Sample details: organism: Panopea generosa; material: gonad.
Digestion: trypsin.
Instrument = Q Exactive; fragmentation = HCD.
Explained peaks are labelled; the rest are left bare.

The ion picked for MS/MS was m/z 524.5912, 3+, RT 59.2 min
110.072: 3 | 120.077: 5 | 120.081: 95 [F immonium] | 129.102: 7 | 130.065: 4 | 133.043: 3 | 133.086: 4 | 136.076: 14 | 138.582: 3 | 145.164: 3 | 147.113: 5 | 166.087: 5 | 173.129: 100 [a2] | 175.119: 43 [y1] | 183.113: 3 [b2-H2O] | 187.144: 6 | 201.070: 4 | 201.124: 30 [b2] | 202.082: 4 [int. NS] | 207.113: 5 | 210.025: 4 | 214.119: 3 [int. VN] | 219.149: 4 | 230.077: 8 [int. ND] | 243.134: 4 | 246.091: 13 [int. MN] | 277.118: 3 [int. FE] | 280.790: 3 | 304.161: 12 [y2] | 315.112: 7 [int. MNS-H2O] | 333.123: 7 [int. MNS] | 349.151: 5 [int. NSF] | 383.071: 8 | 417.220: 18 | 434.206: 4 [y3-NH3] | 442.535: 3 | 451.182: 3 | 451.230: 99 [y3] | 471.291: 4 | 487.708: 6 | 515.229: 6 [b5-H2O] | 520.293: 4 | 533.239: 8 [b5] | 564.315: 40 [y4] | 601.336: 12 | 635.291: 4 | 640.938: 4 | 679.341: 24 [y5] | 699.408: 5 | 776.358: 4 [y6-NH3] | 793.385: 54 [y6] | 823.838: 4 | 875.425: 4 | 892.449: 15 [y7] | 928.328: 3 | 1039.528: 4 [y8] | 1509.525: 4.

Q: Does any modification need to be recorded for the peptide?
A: No, none.

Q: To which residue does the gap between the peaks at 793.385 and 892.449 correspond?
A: Between the peaks lies a gap of 99.064, matching valine (V), for which the residue mass is 99.068.

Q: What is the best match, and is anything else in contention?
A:
* SIMNSFVNDIFER (near certain)